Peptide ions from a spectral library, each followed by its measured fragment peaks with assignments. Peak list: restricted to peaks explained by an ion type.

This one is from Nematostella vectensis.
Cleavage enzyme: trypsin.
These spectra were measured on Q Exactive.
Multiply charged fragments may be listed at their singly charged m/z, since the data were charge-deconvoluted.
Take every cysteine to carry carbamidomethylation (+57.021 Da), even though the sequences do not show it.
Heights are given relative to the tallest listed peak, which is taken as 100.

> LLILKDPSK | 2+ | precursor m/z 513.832
> 84.08 ... 21% "Imm-K-NH3"
> 86.10 ... 100% "Imm-L/I"
> 101.11 ... 1% "Imm-K"
> 129.10 ... 36% "y_1-H2O"
> 130.09 ... 9% "y_1-NH3"
> 147.11 ... 16% "y_1"
> 157.10 ... 3% "PS-CO internal"
> 185.09 ... 3% "PS internal"
> 199.18 ... 34% "a_2"
> 216.14 ... 1% "y_2-H2O"
> 217.12 ... 1% "y_2-NH3"
> 227.18 ... 29% "b_2"
> 234.15 ... 6% "y_2"
> 242.19 ... 1% "LK internal"
> 244.13 ... 1% "KD internal"
> 313.19 ... 3% "y_3-H2O"
> 331.20 ... 35% "y_3"
> 340.26 ... 7% "b_3"
> 357.21 ... 3% "LKD internal"
> 446.22 ... 5% "y_4"
> 457.29 ... 3% "y_8++"
> 470.30 ... 7% "ILKD internal"
> 574.32 ... 6% "y_5"
> 687.40 ... 13% "y_6"
> 696.47 ... 7% "b_6"
> 800.49 ... 27% "y_7"
Assignment confidence: 0.99

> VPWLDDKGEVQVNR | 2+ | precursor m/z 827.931
> 159.09 ... 7% "Imm-W"
> 169.13 ... 6% "a_2"
> 175.12 ... 4% "y_1"
> 197.13 ... 8% "b_2"
> 256.14 ... 4% "PW-CO internal"
> 284.14 ... 10% "PW internal"
> 289.16 ... 2% "y_2"
> 383.21 ... 6% "b_3"
> 388.23 ... 1% "y_3"
> 397.22 ... 5% "PWL internal"
> 468.30 ... 2% "a_4"
> 496.29 ... 2% "b_4"
> 512.25 ... 3% "PWLD internal"
> 516.29 ... 2% "y_4"
> 611.32 ... 2% "b_5"
> 615.36 ... 3% "y_5"
> 627.28 ... 2% "PWLDD internal"
> 726.35 ... 3% "b_6"
> 769.39 ... 2% "y_13-H2O++"
> 769.89 ... 2% "y_13-NH3++"
> 801.42 ... 14% "y_7"
> 818.93 ... 5% "parent-H2O++"
> 854.44 ... 2% "b_7"
> 929.51 ... 11% "y_8"
> 1044.54 ... 8% "y_9"
> 1159.57 ... 16% "y_10"
> 1272.65 ... 17% "y_11"
> 1458.73 ... 25% "y_12"
> 1555.78 ... 50% "y_13"
> 1654.85 ... 100% "parent"
Assignment confidence: 0.99

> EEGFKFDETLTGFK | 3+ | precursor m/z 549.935
> 120.08 ... 94% "Imm-F"
> 129.10 ... 100% "y_1-H2O"
> 130.09 ... 18% "y_1-NH3"
> 147.11 ... 31% "y_1"
> 177.10 ... 21% "GF-CO internal"
> 187.14 ... 13% "TL-CO internal"
> 205.10 ... 2% "GF internal"
> 215.14 ... 8% "TL internal"
> 231.10 ... 18% "a_2"
> 241.08 ... 33% "b_2-H2O"
> 245.08 ... 2% "DE internal"
> 259.09 ... 6% "b_2"
> 263.10 ... 6% "FD internal"
> 276.17 ... 11% "y_2-H2O"
> 283.17 ... 2% "y_5++"
> 294.18 ... 20% "y_2"
> 298.10 ... 2% "b_3-H2O"
> 306.14 ... 3% "TGF internal"
> 324.69 ... 2% "y_6-H2O++"
> 333.19 ... 3% "y_3-H2O"
> 351.20 ... 39% "y_3"
> 392.15 ... 3% "FDE internal"
> 434.24 ... 2% "y_4-H2O"
> 445.17 ... 3% "b_4-H2O"
> 452.25 ... 95% "y_4"
> 520.24 ... 8% "KFDE internal"
> 547.33 ... 2% "y_5-H2O"
> 565.33 ... 41% "y_5"
> 573.27 ... 2% "b_5-H2O"
> 648.37 ... 2% "y_6-H2O"
> 657.84 ... 3% "y_11-H2O++"
> 666.38 ... 29% "y_6"
> 720.33 ... 9% "b_6-H2O"
> 742.34 ... 16% "b_13-H2O++"
> 750.87 ... 2% "y_13-H2O++"
> 777.42 ... 5% "y_7-H2O"
> 795.43 ... 12% "y_7"
> 835.36 ... 30% "b_7-H2O"
> 892.45 ... 3% "y_8-H2O"
> 910.45 ... 16% "y_8"
> 964.41 ... 12% "b_8-H2O"
> 1039.51 ... 3% "y_9-H2O"
> 1057.52 ... 30% "y_9"
> 1065.46 ... 3% "b_9-H2O"
> 1167.60 ... 11% "y_10-H2O"
> 1185.61 ... 25% "y_10"
> 1371.69 ... 5% "y_12-H2O"
> 1389.70 ... 25% "y_12"
Assignment confidence: 0.99

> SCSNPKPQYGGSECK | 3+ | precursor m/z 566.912
> 129.10 ... 72% "y_1-H2O"
> 130.09 ... 4% "y_1-NH3"
> 133.04 ... 3% "Imm-C(cam)"
> 136.08 ... 13% "Imm-Y"
> 147.11 ... 5% "y_1"
> 202.08 ... 3% "SN internal"
> 220.08 ... 6% "a_2"
> 226.12 ... 6% "PQ internal"
> 226.16 ... 47% "PK internal"
> 248.07 ... 26% "b_2"
> 307.11 ... 3% "a_3"
> 307.14 ... 12% "y_2"
> 431.14 ... 4% "b_4-H2O"
> 577.27 ... 10% "y_10++"
> 637.26 ... 14% "y_6"
> 682.81 ... 5% "y_12++"
> 800.32 ... 15% "y_7"
> 1025.43 ... 100% "y_9"
> 1250.58 ... 38% "y_11"
> 1451.66 ... 31% "y_13"
Assignment confidence: 0.99

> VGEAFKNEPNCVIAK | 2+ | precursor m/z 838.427
> 129.10 ... 10% "a_2"
> 130.09 ... 2% "y_1-NH3"
> 147.11 ... 4% "y_1"
> 157.10 ... 2% "b_2"
> 200.14 ... 2% "y_2-H2O"
> 201.09 ... 2% "EA internal"
> 218.15 ... 8% "y_2"
> 258.11 ... 4% "GEA internal"
> 276.17 ... 2% "FK internal"
> 286.14 ... 4% "b_3"
> 331.23 ... 6% "y_3"
> 357.18 ... 5% "b_4"
> 405.18 ... 2% "GEAF internal"
> 430.30 ... 1% "y_4"
> 476.25 ... 3% "a_5"
> 504.25 ... 3% "b_5"
> 728.37 ... 1% "b_7-H2O"
> 801.43 ... 12% "y_7"
> 875.42 ... 6% "b_8"
> 930.47 ... 4% "y_8"
> 1027.49 ... 1% "y_9-NH3"
> 1044.51 ... 13% "y_9"
> 1172.61 ... 10% "y_10"
> 1218.56 ... 2% "a_11"
> 1229.52 ... 2% "b_11-NH3"
> 1246.55 ... 6% "b_11"
> 1319.68 ... 6% "y_11"
> 1345.62 ... 2% "b_12"
> 1390.72 ... 3% "y_12"
> 1430.70 ... 1% "a_13"
> 1458.69 ... 3% "b_13"
> 1519.76 ... 2% "y_13"
> 1576.78 ... 3% "y_14"
> 1675.85 ... 100% "parent"
Assignment confidence: 0.99